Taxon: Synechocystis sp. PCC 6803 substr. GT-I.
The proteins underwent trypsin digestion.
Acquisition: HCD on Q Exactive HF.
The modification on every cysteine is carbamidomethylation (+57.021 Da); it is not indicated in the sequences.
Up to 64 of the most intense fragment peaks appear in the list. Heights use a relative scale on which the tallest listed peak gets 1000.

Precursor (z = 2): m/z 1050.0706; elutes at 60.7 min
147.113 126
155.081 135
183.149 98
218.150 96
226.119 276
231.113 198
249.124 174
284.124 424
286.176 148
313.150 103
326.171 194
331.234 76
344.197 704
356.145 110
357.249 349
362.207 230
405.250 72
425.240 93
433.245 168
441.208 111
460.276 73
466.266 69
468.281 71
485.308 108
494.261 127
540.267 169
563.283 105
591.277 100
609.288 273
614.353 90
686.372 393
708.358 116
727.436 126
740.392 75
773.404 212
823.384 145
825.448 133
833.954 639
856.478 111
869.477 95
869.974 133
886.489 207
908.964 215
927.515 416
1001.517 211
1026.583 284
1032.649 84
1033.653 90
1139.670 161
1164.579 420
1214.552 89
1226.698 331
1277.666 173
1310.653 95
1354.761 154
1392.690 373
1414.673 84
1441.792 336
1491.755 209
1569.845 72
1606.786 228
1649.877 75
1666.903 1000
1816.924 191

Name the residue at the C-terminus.
That is lysine (K).

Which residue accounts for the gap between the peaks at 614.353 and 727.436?
They sit 113.083 apart, and that matches leucine or isoleucine (L/I) (residue mass 113.084).

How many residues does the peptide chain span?
Peptide length = 19 residues.

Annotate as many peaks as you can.
* 147.113 = y1 +K
* 357.249 = y3 +PL
* 485.308 = y4 +Q
* 614.353 = y5 +E
* 727.436 = y6 +L
* 856.478 = y7 +E
* 927.515 = y8 +A
* 1026.583 = y9 +V
* 1139.670 = y10 +L
* 1226.698 = y11 +S
* 1354.761 = y12 +Q
* 1441.792 = y13 +S
* 1569.845 = y14 +Q
* 1666.903 = y15 +P
* 833.954 = y15++
* 869.477 = y16++ +A
* 249.124 = b2 +FT
* 362.207 = b3 +L
* 433.245 = b4 +A
* 468.281 = y4-NH3
* 1649.877 = y15-NH3
* 825.448 = y15-NH3++
* 231.113 = b2-H2O
* 344.197 = b3-H2O
* 405.250 = a4
* 226.119 = int. PQ
* 286.176 = int. TLA
* 313.150 = int. PQS
* 441.208 = int. PQSQ
* 869.974 = y16++ isotope

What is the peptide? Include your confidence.
FTLAPQSQSLVAELEQPLK - 0.99

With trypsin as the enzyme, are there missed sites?
No site was missed.

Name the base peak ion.
The peak at m/z 1666.903 belongs to y15, i.e. the last 15 residues (PQSQSLVAELEQPLK), charge 1+.

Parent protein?
Slr2105 protein (slr2105, P73934), residues 110 to 128.